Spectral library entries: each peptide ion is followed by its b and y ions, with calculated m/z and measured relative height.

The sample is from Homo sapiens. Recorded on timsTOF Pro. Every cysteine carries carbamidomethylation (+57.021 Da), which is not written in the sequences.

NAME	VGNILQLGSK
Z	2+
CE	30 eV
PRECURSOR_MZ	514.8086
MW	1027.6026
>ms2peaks
271.140 [51] b3
291.166 [43] y3
404.250 [35] y4
532.309 [72] y5
645.393 [100] y6
758.477 [75] y7
872.520 [43] y8
929.541 [74] y9

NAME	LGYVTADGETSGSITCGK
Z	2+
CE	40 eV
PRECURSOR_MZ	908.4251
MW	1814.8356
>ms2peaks
334.176 [65] b3
364.165 [66] y3
433.245 [42] b4
465.213 [52] y4
534.292 [23] b5
578.297 [55] y5
605.329 [49] b6
665.329 [28] y6
720.356 [90] b7
722.350 [62] y7
777.378 [19] b8
809.382 [100] y8
906.420 [30] b9
910.430 [69] y9
1007.468 [27] b10
1039.472 [16] y10
1094.500 [27] b11
1096.494 [43] y11
1151.521 [23] b12
1211.521 [54] y12
1238.554 [25] b13
1282.558 [40] y13
1383.606 [37] y14
1482.674 [4] y15

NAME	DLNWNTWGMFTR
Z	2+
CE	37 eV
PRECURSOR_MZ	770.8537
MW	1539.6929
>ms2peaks
229.118 [19] b2
276.167 [24] y2
343.161 [27] b3
423.235 [41] y3
529.241 [37] b4
554.276 [31] y4
611.297 [100] y5
643.283 [21] b5
744.331 [20] b6
797.376 [56] y6
898.424 [79] y7
930.410 [17] b7
987.432 [10] b8
1012.467 [99] y8
1198.546 [30] y9
1312.589 [14] y10

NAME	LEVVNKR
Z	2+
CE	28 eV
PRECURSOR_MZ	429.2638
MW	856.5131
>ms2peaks
243.134 [60] b2
417.257 [45] y3
516.325 [100] y4
615.394 [49] y5
744.436 [74] y6

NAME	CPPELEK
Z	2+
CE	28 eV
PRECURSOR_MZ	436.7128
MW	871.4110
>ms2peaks
258.091 [21] b2
276.155 [26] y2
389.239 [27] y3
484.186 [33] b4
518.282 [26] y4
597.270 [17] b5
615.335 [100] y5
712.388 [65] y6

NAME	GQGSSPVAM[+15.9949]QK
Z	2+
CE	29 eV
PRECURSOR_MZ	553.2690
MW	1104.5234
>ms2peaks
493.244 [85] y4
592.312 [61] y5
689.365 [77] y6
776.397 [53] y7
863.429 [53] y8
920.451 [100] y9

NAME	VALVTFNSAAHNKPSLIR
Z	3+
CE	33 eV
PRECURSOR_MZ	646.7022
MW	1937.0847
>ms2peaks
284.197 [31] b3
553.825 [68] y10++
585.372 [52] y5
597.341 [100] y11++
654.363 [56] y12++
713.467 [60] y6
727.897 [69] y13++
778.421 [82] y14++
827.510 [39] y7
827.955 [86] y15++
884.497 [63] y16++
920.015 [84] y17++
964.569 [52] y8
1106.643 [18] y10
1193.675 [36] y11

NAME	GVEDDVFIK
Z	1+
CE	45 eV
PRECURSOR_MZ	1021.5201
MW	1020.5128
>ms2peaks
506.334 [74] y4
615.262 [100] b6
736.388 [76] y6
762.330 [54] b7
865.430 [34] y7
875.415 [53] b8

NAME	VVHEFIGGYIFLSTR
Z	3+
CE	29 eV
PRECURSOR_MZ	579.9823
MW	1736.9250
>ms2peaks
465.246 [51] b4
476.283 [81] y4
507.274 [6] y9++
612.314 [69] b5
623.351 [100] y5
725.398 [39] b6
736.435 [45] y6
782.420 [61] b7
839.441 [43] b8
956.520 [31] y8
1002.504 [75] b9

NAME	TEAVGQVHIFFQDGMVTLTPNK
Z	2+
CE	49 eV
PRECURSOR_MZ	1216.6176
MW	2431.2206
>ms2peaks
231.098 [49] b2
302.135 [38] b3
358.208 [81] y3
459.256 [43] y4
586.283 [58] b6
673.388 [38] y6
772.456 [100] y7
822.410 [65] b8
903.497 [77] y8
935.495 [76] b9
960.518 [47] y9
1082.563 [27] b10
1229.631 [40] b11
1497.741 [15] y13

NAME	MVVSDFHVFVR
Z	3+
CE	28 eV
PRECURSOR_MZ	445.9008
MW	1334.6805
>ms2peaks
421.256 [87] y3
503.759 [95] y8++
520.324 [100] y4
553.293 [83] y9++
602.827 [69] y10++
657.383 [71] y5
804.452 [13] y6
919.478 [67] y7
1006.510 [35] y8
1105.579 [56] y9

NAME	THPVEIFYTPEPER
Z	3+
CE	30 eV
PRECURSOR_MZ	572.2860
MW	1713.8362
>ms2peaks
364.682 [37] y6++
401.214 [36] y3
435.235 [26] b4
564.278 [56] b5
627.310 [100] y5
677.362 [51] b6
728.357 [69] y6
807.402 [10] y13++
824.430 [18] b7
891.421 [18] y7
987.493 [9] b8
1038.489 [23] y8